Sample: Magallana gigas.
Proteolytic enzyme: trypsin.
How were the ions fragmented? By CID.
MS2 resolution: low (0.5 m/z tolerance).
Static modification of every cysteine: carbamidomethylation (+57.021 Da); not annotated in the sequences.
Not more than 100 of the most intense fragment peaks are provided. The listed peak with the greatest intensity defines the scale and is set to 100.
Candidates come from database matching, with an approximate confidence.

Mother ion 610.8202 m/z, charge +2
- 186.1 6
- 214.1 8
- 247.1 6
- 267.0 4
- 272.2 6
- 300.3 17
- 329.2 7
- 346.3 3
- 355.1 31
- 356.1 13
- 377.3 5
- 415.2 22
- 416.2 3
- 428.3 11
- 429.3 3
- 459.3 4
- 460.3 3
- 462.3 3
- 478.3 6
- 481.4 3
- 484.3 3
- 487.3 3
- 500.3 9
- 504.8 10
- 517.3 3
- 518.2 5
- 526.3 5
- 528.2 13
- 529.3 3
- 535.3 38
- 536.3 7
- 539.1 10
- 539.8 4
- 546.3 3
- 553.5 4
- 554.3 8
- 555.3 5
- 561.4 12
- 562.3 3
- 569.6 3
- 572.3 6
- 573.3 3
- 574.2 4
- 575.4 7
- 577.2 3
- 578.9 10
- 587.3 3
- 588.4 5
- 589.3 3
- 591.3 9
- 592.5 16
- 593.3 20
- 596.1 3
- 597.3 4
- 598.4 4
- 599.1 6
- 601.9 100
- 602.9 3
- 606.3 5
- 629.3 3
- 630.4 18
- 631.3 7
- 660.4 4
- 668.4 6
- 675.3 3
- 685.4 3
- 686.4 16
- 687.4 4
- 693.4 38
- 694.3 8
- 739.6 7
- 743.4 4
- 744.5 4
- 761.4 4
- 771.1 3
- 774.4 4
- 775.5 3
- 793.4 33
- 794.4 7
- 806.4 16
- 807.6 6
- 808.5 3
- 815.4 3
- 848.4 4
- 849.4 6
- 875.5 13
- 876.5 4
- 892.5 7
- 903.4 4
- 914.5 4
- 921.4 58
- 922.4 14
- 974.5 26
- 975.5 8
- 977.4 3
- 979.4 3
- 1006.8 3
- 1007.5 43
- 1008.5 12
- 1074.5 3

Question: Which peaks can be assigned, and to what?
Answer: 377.3 y3 +TTR, 478.3 y4 +T, 535.3 y5 +G, 606.3 y6 +A, 693.4 y7 +S, 806.4 y8 +L, 921.4 y9 +D, 554.3 y10^2 +W, 300.3 b2 +LW, 415.2 b3 +D, 528.2 b4 +L, 686.4 b6 +SA, 743.4 b7 +G, 517.3 y5-18, 518.2 y5-17, 588.4 y6-18, 675.3 y7-18, 597.3 b5-18, 668.4 b6-18, 272.2 a2, 500.3 a4, 587.3 a5, 601.9 p-18^2, 416.2 b3 iso1, 529.3 b4 iso1, 536.3 y5 iso1, 687.4 b6 iso1, 694.3 y7 iso1, 807.6 y8 iso1, 922.4 y9 iso1

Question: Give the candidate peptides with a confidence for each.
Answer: LWDLSAGTTTR, probability 90%

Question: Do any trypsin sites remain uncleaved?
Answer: Count: 0.

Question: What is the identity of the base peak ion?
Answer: m/z 601.9, ion p-18^2, the whole peptide after loss of water.

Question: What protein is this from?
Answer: Small ribosomal subunit protein RACK1 (CGI_10025934, K1RV41), residues 89 to 99; it is shared, with other genes numbering 4.

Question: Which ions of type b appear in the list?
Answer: b2, b3, b4, b6 and b7.